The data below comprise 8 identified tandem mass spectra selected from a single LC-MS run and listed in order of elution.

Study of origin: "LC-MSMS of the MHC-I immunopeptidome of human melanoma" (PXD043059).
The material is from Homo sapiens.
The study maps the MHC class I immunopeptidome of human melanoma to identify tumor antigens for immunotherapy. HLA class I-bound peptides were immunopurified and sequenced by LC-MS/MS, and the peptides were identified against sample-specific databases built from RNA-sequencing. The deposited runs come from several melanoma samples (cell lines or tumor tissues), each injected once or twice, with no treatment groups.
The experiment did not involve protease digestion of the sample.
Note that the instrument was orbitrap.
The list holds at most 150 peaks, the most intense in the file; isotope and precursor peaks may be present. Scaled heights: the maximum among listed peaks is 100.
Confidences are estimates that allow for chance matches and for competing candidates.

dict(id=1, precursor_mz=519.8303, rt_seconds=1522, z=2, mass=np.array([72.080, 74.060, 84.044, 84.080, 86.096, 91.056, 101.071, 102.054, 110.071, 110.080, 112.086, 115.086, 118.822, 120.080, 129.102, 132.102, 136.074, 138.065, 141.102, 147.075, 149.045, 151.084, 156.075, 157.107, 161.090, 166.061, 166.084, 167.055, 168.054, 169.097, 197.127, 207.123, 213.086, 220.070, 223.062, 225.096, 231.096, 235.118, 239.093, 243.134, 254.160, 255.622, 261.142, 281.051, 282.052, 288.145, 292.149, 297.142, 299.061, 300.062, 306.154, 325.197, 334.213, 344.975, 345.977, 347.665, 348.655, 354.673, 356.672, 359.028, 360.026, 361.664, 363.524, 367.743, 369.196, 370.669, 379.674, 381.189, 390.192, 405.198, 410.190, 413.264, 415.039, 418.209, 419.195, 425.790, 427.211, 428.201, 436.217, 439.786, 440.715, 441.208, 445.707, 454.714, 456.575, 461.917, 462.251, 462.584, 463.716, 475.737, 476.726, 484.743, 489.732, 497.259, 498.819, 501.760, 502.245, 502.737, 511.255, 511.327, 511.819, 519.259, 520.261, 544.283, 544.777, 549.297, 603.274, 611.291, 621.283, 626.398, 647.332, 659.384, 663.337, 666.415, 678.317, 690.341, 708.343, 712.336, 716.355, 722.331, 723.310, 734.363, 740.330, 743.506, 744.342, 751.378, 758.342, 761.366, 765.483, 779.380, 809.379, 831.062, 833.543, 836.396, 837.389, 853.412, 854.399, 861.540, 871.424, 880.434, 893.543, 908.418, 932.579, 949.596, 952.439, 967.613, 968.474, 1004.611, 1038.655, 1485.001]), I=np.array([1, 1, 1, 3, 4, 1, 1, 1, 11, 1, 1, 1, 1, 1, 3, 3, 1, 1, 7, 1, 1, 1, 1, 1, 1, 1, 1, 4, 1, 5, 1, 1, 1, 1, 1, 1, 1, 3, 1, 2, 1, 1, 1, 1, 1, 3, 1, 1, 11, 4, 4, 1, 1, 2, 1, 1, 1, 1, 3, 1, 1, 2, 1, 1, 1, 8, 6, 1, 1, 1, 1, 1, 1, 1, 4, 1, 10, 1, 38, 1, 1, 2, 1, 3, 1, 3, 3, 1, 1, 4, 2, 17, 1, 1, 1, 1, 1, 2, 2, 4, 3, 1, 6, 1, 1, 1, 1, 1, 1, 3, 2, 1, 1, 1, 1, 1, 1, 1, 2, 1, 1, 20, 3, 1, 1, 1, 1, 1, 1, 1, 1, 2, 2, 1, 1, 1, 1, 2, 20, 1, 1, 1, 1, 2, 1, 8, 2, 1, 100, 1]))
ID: KQRPRLVAA
Conf.: 90%
PTMs: none
Formula: C45H83N17O11
Intensity explained: 29%
Measured neutral mass: 1037.646 Da
Peak identities: 161.090 = y2, 626.398 = y6, 413.264 = b3, 666.415 = b5, 439.786 = b7++, 949.596 = b8, 765.483 = y7-NH3, 893.543 = y8-NH3, 325.197 = b5-NH3++, 861.540 = b7-NH3, 932.579 = b8-NH3, 1038.655 = parent, 72.080 = imm(V), 84.044 = imm(Q-NH3), 84.080 = imm(K-NH3), 86.096 = imm(L/I), 101.071 = imm(Q), 112.086 = imm(R-NH3)

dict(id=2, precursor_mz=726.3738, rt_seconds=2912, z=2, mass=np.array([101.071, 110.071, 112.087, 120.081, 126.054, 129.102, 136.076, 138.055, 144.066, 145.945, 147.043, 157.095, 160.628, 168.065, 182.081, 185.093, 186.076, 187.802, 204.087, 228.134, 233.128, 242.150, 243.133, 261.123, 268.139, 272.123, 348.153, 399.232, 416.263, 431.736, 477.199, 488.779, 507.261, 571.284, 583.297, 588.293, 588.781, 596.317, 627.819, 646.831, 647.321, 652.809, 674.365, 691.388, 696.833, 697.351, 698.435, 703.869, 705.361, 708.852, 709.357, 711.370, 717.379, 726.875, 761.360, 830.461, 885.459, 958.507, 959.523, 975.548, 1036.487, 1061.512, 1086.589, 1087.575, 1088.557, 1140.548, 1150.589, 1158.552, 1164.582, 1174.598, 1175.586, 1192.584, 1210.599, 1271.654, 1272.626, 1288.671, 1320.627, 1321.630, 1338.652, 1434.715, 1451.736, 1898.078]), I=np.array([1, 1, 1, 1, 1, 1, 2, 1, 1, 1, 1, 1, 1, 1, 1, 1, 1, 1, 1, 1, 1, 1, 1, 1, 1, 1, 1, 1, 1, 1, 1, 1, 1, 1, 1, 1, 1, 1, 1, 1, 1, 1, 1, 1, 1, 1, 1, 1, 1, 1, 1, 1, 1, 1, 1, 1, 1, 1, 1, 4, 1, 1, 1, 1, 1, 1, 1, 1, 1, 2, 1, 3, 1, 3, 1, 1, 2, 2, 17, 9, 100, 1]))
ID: YPSEQRFQRQL
Conf.: 90%
PTMs: none
Formula: C64H98N20O19
Intensity explained: 76%
Measured neutral mass: 1450.733 Da
Peak identities: 416.263 = y3, 691.388 = y5, 975.548 = y7, 596.317 = y9++, 1288.671 = y10, 261.123 = b2, 348.153 = b3, 477.199 = b4, 761.360 = b6, 1036.487 = b8, 1192.584 = b9, 1320.627 = b10, 242.150 = y2-H2O, 243.133 = y2-NH3, 399.232 = y3-NH3, 674.365 = y5-NH3, 830.461 = y6-NH3, 958.507 = y7-NH3, 1086.589 = y8-H2O, 1087.575 = y8-NH3, 1271.654 = y10-NH3, 1174.598 = b9-H2O, 588.293 = b9-NH3++, 233.128 = a2, 717.379 = parent-H2O++, 1451.736 = parent, 101.071 = imm(Q), 112.087 = imm(R-NH3), 120.081 = imm(F), 136.076 = imm(Y), 1321.630 = b10 M+1

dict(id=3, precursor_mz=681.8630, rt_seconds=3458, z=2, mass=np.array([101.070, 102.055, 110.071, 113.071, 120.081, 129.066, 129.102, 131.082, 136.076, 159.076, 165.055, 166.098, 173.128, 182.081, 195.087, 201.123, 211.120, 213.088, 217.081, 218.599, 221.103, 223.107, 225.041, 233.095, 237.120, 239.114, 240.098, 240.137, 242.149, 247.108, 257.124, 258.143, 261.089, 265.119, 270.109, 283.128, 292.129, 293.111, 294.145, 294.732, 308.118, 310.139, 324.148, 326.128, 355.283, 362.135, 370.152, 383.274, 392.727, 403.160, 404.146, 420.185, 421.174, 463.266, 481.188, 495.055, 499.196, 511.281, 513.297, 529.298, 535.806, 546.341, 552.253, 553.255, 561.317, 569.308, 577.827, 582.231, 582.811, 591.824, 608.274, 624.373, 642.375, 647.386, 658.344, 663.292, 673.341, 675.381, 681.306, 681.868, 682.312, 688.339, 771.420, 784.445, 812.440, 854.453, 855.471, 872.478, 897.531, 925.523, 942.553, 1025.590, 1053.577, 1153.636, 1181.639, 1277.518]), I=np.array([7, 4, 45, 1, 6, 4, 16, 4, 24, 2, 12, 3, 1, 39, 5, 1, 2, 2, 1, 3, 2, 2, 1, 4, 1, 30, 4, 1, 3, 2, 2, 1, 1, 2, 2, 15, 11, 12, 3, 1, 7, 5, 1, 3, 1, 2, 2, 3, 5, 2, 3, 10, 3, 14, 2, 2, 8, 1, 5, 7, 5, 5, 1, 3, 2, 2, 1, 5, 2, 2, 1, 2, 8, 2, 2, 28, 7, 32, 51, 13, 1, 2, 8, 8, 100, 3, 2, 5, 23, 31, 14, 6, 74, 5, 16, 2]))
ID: RLIYEHLQQY
Conf.: 99%
PTMs: none
Formula: C63H95N17O17
Intensity explained: 58%
Measured neutral mass: 1361.711 Da
Peak identities: 182.081 = y1, 310.139 = y2, 688.339 = y5, 383.274 = b3, 546.341 = b4, 675.381 = b5, 812.440 = b6, 925.523 = b7, 463.266 = b7++, 1053.577 = b8, 1181.639 = b9, 292.129 = y2-H2O, 293.111 = y2-NH3, 420.185 = y3-H2O, 421.174 = y3-NH3, 582.811 = b9-NH3++, 355.283 = a3, 647.386 = a5, 784.445 = a6, 897.531 = a7, 1025.590 = a8, 673.341 = parent-NH3++, 242.149 = int LQ, 257.124 = int QQ, 101.070 = imm(Q), 102.055 = imm(E), 110.071 = imm(H), 136.076 = imm(Y)

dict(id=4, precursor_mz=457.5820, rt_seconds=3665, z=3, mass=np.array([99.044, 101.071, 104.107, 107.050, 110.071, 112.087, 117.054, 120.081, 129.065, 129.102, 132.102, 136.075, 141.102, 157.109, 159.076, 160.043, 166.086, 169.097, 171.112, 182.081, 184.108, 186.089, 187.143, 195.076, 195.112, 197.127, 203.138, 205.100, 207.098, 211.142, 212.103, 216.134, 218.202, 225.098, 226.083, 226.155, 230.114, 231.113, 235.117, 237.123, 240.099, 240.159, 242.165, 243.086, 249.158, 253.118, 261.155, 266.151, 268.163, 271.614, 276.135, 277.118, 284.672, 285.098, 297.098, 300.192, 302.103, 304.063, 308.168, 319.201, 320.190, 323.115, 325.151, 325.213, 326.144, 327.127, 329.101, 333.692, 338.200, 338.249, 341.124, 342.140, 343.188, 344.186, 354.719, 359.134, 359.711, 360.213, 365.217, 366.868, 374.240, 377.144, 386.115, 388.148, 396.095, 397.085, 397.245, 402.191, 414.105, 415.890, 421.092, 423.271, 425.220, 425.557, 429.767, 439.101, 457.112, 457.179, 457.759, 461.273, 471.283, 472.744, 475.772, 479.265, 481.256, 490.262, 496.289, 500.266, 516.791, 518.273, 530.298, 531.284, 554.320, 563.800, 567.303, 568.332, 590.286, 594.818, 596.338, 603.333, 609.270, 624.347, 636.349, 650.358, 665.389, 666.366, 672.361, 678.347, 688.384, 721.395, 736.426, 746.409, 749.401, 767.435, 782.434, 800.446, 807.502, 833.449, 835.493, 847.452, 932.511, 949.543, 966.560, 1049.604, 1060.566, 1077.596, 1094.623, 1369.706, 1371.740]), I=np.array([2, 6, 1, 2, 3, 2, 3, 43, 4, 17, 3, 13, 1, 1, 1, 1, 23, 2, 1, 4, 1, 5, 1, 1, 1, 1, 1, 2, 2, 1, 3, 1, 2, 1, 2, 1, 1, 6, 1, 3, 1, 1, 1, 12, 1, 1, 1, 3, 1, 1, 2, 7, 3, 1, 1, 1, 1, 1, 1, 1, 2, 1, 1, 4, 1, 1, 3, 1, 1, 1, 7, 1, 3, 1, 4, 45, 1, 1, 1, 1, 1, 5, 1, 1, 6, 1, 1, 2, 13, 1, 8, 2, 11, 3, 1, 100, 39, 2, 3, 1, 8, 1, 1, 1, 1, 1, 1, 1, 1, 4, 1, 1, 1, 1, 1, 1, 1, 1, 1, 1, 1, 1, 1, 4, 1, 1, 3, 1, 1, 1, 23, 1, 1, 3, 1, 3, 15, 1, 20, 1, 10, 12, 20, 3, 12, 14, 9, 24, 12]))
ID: RWKPPAVNQQF
Conf.: 99%
PTMs: none
Formula: C64H95N19O15
Intensity explained: 31%
Measured neutral mass: 1369.724 Da
Peak identities: 166.086 = y1, 343.188 = b2, 471.283 = b3, 568.332 = b4, 284.672 = b4++, 665.389 = b5, 736.426 = b6, 835.493 = b7, 949.543 = b8, 1077.596 = b9, 603.333 = b10++, 276.135 = y2-H2O, 277.118 = y2-NH3, 359.711 = b6-H2O++, 932.511 = b8-NH3, 1060.566 = b9-NH3, 530.298 = b9-H2O++, 594.818 = b10-NH3++, 807.502 = a7, 1049.604 = a9, 266.151 = int PPA, 268.163 = int PAV, 365.217 = int PPAV, 479.265 = int PPAVN, 101.071 = imm(Q), 112.087 = imm(R-NH3), 120.081 = imm(F)

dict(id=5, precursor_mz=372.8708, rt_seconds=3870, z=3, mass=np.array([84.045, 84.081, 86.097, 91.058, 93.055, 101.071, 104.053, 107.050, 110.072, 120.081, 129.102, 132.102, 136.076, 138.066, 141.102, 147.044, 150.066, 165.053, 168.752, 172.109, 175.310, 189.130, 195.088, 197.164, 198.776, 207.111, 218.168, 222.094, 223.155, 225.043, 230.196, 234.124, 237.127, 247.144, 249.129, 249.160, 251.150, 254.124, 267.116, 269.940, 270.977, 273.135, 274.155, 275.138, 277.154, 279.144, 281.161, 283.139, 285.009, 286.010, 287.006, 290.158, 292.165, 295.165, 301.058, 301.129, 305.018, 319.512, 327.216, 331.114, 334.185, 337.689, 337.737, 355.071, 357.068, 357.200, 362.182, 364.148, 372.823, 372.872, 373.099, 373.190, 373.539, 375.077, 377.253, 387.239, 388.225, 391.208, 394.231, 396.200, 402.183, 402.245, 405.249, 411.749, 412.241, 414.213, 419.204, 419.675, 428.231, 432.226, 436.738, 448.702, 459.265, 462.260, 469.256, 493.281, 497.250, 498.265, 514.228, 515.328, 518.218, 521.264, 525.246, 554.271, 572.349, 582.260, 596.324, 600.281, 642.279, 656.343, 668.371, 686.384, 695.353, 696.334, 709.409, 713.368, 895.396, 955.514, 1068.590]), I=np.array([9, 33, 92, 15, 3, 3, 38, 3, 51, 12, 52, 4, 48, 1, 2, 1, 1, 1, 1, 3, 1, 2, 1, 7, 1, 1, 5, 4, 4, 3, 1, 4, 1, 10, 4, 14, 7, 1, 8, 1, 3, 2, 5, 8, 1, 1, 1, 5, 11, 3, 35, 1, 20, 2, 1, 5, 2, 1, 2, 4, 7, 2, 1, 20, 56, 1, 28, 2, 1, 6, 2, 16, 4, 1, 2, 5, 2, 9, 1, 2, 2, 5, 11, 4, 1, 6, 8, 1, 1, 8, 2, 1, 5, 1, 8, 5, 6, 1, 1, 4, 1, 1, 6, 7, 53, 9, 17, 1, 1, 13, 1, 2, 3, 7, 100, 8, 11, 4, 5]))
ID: MYLHGLRNL
Conf.: 99%
PTMs: none
Formula: C50H81N15O12S
Intensity explained: 43%
Measured neutral mass: 1115.591 Da
Peak identities: 132.102 = y1, 402.245 = y3, 515.328 = y4, 572.349 = y5, 709.409 = y6, 411.749 = y7++, 493.281 = y8++, 267.116 = a2, 372.872 = parent+++, 195.088 = int HG, 223.155 = int LH-CO, 249.160 = int YL-CO, 251.150 = int LH, 277.154 = int YL, 327.216 = int GLR, 414.213 = int YLH, 86.097 = imm(L/I), 104.053 = imm(M), 110.072 = imm(H), 136.076 = imm(Y)

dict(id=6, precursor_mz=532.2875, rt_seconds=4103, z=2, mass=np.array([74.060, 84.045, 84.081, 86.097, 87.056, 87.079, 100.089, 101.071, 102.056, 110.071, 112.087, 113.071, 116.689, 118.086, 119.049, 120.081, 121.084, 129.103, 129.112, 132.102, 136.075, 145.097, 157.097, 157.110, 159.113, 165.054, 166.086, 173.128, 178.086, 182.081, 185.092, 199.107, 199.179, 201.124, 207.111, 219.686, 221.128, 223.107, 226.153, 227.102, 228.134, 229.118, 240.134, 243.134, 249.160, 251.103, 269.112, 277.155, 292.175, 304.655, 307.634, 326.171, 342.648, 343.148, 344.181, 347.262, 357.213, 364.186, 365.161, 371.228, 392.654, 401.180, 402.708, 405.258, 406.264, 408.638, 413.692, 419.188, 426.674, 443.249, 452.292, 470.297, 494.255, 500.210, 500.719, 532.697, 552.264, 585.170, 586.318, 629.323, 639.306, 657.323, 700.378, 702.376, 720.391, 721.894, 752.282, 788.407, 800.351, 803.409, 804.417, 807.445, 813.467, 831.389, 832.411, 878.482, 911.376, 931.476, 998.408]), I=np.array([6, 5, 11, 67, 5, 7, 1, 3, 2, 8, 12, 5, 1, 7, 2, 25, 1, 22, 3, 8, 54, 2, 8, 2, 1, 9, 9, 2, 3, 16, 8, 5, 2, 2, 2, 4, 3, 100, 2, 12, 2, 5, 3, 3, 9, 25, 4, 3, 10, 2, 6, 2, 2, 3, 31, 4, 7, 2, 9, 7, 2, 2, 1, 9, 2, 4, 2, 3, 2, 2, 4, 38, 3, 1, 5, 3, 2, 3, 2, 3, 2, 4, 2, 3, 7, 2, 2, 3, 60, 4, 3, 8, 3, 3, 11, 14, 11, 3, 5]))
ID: SYLEKVPEV
Conf.: 95%
PTMs: none
Formula: C49H78N10O16
Intensity explained: 46%
Measured neutral mass: 1062.560 Da
Peak identities: 118.086 = y1, 344.181 = y3, 443.249 = y4, 813.467 = y7, 251.103 = b2, 364.186 = b3, 720.391 = b6, 229.118 = y2-H2O, 326.171 = y3-H2O, 702.376 = b6-H2O, 223.107 = a2, 357.213 = int EKV, 371.228 = int LEK, 470.297 = int LEKV, 84.045 = imm(E-H2O), 84.081 = imm(K-NH3), 86.097 = imm(L/I), 102.056 = imm(E), 136.075 = imm(Y)

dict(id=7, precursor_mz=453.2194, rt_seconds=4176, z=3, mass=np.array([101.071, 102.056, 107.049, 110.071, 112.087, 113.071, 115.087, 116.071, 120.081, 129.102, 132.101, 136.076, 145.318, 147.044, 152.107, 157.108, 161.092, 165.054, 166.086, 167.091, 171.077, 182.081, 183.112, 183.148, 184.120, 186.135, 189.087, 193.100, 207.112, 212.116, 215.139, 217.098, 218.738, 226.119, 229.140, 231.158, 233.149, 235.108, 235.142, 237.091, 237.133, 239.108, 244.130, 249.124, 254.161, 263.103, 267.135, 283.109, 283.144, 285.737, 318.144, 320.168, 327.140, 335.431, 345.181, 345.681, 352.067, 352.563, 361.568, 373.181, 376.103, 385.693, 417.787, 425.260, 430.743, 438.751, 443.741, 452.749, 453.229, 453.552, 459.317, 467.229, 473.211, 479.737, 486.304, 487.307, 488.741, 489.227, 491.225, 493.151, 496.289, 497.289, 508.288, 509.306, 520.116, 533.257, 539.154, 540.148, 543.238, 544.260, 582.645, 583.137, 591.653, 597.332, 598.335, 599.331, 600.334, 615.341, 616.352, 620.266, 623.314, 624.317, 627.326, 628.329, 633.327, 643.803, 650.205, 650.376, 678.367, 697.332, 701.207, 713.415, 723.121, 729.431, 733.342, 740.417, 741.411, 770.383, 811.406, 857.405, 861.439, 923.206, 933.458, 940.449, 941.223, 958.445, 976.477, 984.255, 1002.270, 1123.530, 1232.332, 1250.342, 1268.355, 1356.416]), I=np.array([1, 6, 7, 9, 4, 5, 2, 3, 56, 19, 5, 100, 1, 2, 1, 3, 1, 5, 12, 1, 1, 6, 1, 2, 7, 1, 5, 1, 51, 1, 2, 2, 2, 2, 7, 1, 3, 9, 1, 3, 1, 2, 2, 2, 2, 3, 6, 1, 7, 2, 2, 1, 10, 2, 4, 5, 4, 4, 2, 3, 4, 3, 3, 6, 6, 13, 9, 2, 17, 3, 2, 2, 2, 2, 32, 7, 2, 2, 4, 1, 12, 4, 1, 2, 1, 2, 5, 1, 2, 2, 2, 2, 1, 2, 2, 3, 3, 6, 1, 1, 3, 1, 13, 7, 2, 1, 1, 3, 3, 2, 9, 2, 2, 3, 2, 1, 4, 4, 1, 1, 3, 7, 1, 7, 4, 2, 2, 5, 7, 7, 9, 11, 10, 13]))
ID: AYFDKIEHSTF
Conf.: 99%
PTMs: none
Formula: C64H88N14O19
Intensity explained: 40%
Measured neutral mass: 1356.636 Da
Peak identities: 166.086 = y1, 267.135 = y2, 491.225 = y4, 620.266 = y5, 733.342 = y6, 861.439 = y7, 976.477 = y8, 488.741 = y8++, 1123.530 = y9, 643.803 = y10++, 235.108 = b2, 249.124 = y2-H2O, 473.211 = y4-H2O, 958.445 = y8-H2O, 479.737 = y8-H2O++, 217.098 = b2-H2O, 207.112 = a2, 161.092 = int ST-CO, 171.077 = int ST-H2O, 189.087 = int ST, 244.130 = int DK, 263.103 = int FD, 508.288 = int KIEH, 102.056 = imm(E), 110.071 = imm(H), 120.081 = imm(F), 136.076 = imm(Y), 167.091 = y1 M+1

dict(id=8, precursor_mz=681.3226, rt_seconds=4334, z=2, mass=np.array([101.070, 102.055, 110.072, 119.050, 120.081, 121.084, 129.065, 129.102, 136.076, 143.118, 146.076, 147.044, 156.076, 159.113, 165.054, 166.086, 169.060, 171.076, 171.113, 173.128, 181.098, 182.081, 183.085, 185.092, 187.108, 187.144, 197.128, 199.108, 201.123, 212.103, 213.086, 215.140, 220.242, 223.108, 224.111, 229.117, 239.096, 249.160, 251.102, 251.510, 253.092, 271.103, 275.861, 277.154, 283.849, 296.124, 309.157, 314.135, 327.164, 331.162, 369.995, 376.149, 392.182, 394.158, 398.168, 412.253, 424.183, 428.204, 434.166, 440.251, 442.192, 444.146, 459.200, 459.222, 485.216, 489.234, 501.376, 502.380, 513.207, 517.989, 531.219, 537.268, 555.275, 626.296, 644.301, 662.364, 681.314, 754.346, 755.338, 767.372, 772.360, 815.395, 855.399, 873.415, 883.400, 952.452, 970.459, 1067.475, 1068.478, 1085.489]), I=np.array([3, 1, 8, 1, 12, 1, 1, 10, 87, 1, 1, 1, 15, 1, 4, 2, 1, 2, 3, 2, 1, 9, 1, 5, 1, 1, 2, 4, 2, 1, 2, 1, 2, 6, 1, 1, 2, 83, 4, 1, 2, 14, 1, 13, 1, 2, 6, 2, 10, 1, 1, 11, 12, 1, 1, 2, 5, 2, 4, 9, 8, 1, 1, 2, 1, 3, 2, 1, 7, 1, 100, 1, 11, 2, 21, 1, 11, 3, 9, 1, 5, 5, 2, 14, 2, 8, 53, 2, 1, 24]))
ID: YIDPTQLPYDH
Conf.: 99%
PTMs: none
Formula: C63H88N14O20
Intensity explained: 82%
Measured neutral mass: 1360.631 Da
Peak identities: 156.076 = y1, 271.103 = y2, 434.166 = y3, 531.219 = y4, 644.301 = y5, 772.360 = y6, 873.415 = y7, 970.459 = y8, 1085.489 = y9, 277.154 = b2, 392.182 = b3, 489.234 = b4, 253.092 = y2-H2O, 513.207 = y4-H2O, 626.296 = y5-H2O, 754.346 = y6-H2O, 755.338 = y6-NH3, 855.399 = y7-H2O, 428.204 = y7-H2O++, 952.452 = y8-H2O, 1067.475 = y9-H2O, 249.160 = a2, 171.113 = int PT-CO, 181.098 = int PT-H2O, 185.092 = int DP-CO, 199.108 = int PT, 201.123 = int ID-CO, 213.086 = int DP, 229.117 = int ID, 296.124 = int DPT-H2O, 309.157 = int PTQ-H2O, 314.135 = int DPT, 327.164 = int PTQ, 376.149 = int PYD, 440.251 = int PTQL, 442.192 = int DPTQ, 101.070 = imm(Q), 110.072 = imm(H), 136.076 = imm(Y), 1068.478 = y9-H2O M+1